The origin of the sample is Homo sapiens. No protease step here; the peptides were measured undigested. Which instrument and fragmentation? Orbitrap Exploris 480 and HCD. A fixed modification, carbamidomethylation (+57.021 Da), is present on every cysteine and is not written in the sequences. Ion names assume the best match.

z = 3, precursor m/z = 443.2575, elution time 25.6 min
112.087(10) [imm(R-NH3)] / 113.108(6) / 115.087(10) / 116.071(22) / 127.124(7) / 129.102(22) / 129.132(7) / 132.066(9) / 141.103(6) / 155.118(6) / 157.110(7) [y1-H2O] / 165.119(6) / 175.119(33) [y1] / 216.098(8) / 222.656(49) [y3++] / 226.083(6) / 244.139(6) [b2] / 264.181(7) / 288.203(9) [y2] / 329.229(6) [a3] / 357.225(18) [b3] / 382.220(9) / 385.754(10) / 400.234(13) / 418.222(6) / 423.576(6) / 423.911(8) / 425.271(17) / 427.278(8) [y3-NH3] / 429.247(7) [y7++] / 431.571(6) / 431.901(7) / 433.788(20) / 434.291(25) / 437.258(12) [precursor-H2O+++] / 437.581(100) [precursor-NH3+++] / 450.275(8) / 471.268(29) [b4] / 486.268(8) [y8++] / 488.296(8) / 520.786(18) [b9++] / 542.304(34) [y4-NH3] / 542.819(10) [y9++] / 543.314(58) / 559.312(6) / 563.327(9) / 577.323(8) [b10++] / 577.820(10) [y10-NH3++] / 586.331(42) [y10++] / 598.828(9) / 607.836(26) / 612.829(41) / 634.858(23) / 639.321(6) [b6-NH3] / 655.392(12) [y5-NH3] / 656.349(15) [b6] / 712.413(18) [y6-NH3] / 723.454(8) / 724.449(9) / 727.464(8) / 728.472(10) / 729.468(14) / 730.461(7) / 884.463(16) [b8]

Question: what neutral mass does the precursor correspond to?
First m/z − 1.00728, then × 3: 1326.751 Da.

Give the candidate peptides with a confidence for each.
1. RSINQGLDRLR (99%)